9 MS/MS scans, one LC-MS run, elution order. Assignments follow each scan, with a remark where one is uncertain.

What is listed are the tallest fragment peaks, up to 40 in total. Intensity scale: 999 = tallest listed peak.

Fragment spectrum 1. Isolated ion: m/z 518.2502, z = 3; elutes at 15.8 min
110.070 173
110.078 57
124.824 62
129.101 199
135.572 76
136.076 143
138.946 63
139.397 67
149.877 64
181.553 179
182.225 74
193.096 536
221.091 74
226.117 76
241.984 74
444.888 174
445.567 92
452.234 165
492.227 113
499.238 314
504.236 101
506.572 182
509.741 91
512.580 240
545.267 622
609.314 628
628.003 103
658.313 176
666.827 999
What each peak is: y7^2 = 452.234, y9^2 +AD = 545.267, y10^2 +K = 609.314, y11^2 +D = 666.827, y11^3 = 444.888, y12^3 +Y = 499.238, b2 +GY = 221.091, y11-17^2 = 658.313, a2 = 193.096, Y immonium = 136.076
Top hit: GYDKADREEGKER
Match confidence: 0.90
Error: +0.7 ppm; Matched intensity: 65%; Species: Homo sapiens

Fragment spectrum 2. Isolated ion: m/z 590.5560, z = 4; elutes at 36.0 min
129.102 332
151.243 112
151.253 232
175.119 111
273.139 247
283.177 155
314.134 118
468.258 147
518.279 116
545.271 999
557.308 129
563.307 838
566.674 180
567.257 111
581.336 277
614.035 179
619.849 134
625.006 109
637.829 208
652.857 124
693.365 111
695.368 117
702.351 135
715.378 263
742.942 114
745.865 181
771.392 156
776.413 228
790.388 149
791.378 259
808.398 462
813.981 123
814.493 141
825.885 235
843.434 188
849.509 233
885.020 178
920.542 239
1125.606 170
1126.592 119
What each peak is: y1 +R = 175.119, y5 = 545.271, y5^2 = 273.139, y7 +GL = 715.378, y8 +Q = 843.434, y11 +PGK = 1125.606, y11^2 = 563.307, y12^2 +L = 619.849, y15^2 +PSE = 776.413, b6 = 693.365, b7 +D = 808.398, b7-18 = 790.388, b7-17 = 791.378, int(PGK) = 283.177, int(PSE) = 314.134, int(PGKQG) = 468.258
Top hit: QLHNSLDPSELPGKQGLPESGR
Match confidence: 0.90
Error: +0.9 ppm; Matched intensity: 53%; Species: Homo sapiens

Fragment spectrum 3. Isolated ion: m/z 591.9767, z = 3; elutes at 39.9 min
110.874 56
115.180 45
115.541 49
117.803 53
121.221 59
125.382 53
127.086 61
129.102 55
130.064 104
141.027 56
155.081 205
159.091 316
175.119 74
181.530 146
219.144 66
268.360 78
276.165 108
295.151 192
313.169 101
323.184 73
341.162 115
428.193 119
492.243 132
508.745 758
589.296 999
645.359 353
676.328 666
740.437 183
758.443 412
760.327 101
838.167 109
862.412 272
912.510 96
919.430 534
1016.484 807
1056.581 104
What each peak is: y1 +R = 175.119, y2 +T = 276.165, y4 +SE = 492.243, y5 +P = 589.296, y5^2 = 295.151, y6 +S = 676.328, y7 +W = 862.412, y8 +G = 919.430, y9 +P = 1016.484, y9^2 = 508.745, b7 = 645.359, b7^2 = 323.184, b8 +L = 758.443, b10 +PG = 912.510, b8-18 = 740.437, int(PG-28) = 127.086, int(PG) = 155.081, int(PGW) = 341.162, int(PGWS) = 428.193, W immonium = 159.091
Top hit: SKATSVALPGWSPSETR
Match confidence: 0.99
Error: +1.4 ppm; Matched intensity: 84%; Species: Homo sapiens

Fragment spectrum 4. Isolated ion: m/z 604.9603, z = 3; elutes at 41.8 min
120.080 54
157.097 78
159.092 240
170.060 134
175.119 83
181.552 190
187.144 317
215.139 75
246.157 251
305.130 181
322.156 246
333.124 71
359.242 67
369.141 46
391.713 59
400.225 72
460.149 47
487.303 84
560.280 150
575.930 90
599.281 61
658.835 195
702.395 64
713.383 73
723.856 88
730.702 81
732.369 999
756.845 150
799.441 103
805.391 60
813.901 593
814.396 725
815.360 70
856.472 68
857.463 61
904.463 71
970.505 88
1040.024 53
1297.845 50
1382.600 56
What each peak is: y1 +R = 175.119, y5 = 560.280, y11^2 = 658.835, y12^2 +F = 732.369, y13^2 +Y = 813.901, y12-17^2 = 723.856, y13-17^2 = 805.391, a2 = 322.156, F immonium = 120.080, W immonium = 159.092, y13^2 13C = 814.396
Top hit: WYFTREQLENSPSR
Match confidence: 0.90
Error: -0.0 ppm; Matched intensity: 55%; Species: Homo sapiens

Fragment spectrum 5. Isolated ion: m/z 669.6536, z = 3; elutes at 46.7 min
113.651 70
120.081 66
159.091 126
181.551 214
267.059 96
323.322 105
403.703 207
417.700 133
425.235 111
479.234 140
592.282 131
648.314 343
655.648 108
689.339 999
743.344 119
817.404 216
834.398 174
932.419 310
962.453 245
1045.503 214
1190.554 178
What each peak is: y5 = 592.282, y6 +P = 689.339, y7 +Q = 817.404, y8 +D = 932.419, y9 +L = 1045.503, b6 = 648.314, b7 +W = 834.398, b7^2 = 417.700, b8 +Q = 962.453, b10 +LD = 1190.554, b13-17^2 = 743.344, W immonium = 159.091
Top hit: GYRAAEWQLDQPSWSGR
Match confidence: 0.90
Error: -0.2 ppm; Matched intensity: 74%; Species: Homo sapiens

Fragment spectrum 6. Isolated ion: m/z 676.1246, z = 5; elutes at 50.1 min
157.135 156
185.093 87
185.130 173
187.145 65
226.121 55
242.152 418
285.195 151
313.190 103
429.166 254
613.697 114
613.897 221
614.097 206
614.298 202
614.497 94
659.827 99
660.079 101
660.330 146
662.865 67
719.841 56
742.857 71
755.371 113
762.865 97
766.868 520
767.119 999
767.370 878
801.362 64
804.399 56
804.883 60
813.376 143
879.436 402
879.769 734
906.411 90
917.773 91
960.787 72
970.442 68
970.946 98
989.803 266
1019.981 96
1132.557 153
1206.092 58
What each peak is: y13^2 = 813.376, y14^2 +W = 906.411, y15^2 +Q = 970.442, y16^2 +V = 1019.981, y18^2 +PK = 1132.557, y18^3 = 755.371, y19^2 +F = 1206.092, y19^3 = 804.399, y21^3 +PQ = 879.436, y22^3 +D = 917.773, y23^3 +E = 960.787, y24^3 +S = 989.803, b2 +LA = 185.130, b3 +G = 242.152, b4 +A = 313.190, a2 = 157.135, a4 = 285.195, int(GAP) = 226.121, int(PSED) = 429.166, y21^3 13C = 879.769, y15^2 13C = 970.946
Top hit: LAGAPSEDPQFPKVQWPPRELC[+57.0215]SAC[+57.0215]HNER
Match confidence: 0.90
Error: -0.3 ppm; Matched intensity: 47%; Species: Homo sapiens

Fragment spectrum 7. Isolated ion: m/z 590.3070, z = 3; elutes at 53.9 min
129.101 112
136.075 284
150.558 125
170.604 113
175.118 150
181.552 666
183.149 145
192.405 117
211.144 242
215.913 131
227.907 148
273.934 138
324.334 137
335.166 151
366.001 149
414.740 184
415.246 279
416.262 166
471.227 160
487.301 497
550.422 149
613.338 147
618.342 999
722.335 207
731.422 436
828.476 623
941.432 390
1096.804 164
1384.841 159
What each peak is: y1 +R = 175.118, y3 +LQ = 416.262, y4 +A = 487.301, y5 +M = 618.342, y6 +L = 731.422, y7 +P = 828.476, y7^2 = 414.740, b8 = 941.432, b8^2 = 471.227, int(PL-28) = 183.149, int(PL) = 211.144, Y immonium = 136.075
Top hit: YGKYNISDPLMALQR
Match confidence: 0.90
Error: +0.8 ppm; Matched intensity: 58%; Species: Homo sapiens

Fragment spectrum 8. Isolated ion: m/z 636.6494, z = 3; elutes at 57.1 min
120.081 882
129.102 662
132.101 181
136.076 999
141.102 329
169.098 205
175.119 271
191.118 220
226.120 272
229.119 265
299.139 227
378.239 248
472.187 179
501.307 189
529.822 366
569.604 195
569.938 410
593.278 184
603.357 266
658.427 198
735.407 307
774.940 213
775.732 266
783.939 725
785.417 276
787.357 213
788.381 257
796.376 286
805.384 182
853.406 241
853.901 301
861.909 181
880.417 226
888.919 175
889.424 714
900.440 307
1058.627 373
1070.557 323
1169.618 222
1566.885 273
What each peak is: y1 +L = 132.101, b2 +AP = 169.098, b13^2 = 788.381, b15^2 +SN = 888.919, y2-17 = 229.119, y14-17^2 = 861.909, b15-17^2 = 880.417, a2 = 141.102, int(PQMD) = 472.187, F immonium = 120.081
Top hit: APQMDWSKKNELFSNL
Match confidence: 0.60
Other candidates: another sequence or form, 0.40

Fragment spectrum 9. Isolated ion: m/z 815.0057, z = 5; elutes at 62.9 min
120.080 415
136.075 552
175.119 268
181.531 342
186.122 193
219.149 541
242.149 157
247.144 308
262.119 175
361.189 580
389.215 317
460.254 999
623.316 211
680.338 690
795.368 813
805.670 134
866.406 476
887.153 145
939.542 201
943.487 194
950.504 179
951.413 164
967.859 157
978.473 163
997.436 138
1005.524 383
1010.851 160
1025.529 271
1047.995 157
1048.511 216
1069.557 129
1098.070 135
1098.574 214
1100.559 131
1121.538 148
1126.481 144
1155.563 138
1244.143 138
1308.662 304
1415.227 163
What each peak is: y1 +R = 175.119, y3 +VD = 389.215, y5 +YA = 623.316, y6 +G = 680.338, y7 +D = 795.368, y8 +A = 866.406, y9 +M = 997.436, y10 +E = 1126.481, y31^3 = 1155.563, b2 +VF = 247.144, b3 +N = 361.189, b4 +V = 460.254, b27^3 = 1025.529, b25-17^2 = 1415.227, a2 = 219.149, int(FN) = 262.119, F immonium = 120.080, Y immonium = 136.075
Top hit: VFNVFC[+57.0215]LYGNVEKVKFMKSKPGAAMVEMADGYAVDR
Match confidence: 0.90
Error: -0.1 ppm; Matched intensity: 63%; Species: Homo sapiens

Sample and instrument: Origin (species): Homo sapiens. The study asks whether N-terminal cysteine proteins are acetylated by NatA or oxidised by the oxygen-sensing enzyme ADO. Here, FLAG-tagged JunB was immunoprecipitated from ADO knockout HAP1 cells treated with control siRNA or siRNA against NAA10 or NAA20, with two biological replicates each. The JunB N-terminal acetylation status was then determined by LC-MS/MS. Sample conditions: strain: HAP1; material: cells; genotype: ADO knockout, transfected with JUNB-FLAG plasmid; health: chronic myelogenous leukemia derived cell line; treatment: non-targeting control siRNA; dose: 25 nM siRNA; medium: IMDM; extract: JUNB-FLAG immunoprecipitation (Flag-Trap), Arg-C digest. Run on Orbitrap Eclipse, fragmented with HCD.